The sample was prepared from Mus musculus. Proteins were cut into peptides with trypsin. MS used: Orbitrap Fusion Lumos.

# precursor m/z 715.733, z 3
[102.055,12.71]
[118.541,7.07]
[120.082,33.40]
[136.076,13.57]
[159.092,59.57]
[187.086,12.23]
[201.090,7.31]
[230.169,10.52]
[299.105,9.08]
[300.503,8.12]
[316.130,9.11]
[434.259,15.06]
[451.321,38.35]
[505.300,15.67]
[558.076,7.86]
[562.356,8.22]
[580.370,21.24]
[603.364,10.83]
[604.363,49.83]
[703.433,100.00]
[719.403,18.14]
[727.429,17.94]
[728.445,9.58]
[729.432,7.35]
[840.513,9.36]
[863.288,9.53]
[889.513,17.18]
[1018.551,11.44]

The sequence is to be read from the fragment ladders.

The precursor appears at m/z 715.733 with charge 3+; its neutral mass is 2144.177 Da.

Reading the y ions from the C-terminus, with water plus a proton (19.018) as the start:
y1 451.321: +432.303 = K(+304.21)
y2 580.370: +129.049 = E
y3 727.429: +147.059 = F
y4 840.513: +113.084 = L/I
Final y -> MH+: 1304.67 = residues not identified by this step

From the N-terminus, the b series, with one proton (1.007) as its origin:
b1 434.259: +433.252 = E with the terminal +304.21
b2 505.300: +71.041 = A
b3 604.363: +99.063 = V
b4 703.433: +99.070 = V
b5 889.513: +186.080 = W
b6 1018.551: +129.038 = E

b 1018.551 plus y 840.513 differs from the neutral mass plus two protons by 287.13 = a mass that would fit M + R, or T + W

Putting the steps together: (+304.21)-EAVVWE{287.13}LFEK(+304.21). This is not a full sequence. Mass does not tell L from I, so L stands for either.

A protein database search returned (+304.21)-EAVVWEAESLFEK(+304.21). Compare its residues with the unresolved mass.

AES accounts for the 287.13 gap (calc. 287.112).
Whole peptide: calculated 2144.165 Da, measured 2144.177.

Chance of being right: 0.99
Identified fragments:
703.433: b4
159.092: imm(W)
604.363: b3
451.321: y1
120.082: imm(F)
580.370: y2
727.429: y3
889.513: b5
505.300: b2
434.259: b1
102.055: imm(E)
1018.551: b6
840.513: y4
316.130: WE internal
562.356: y2-H2O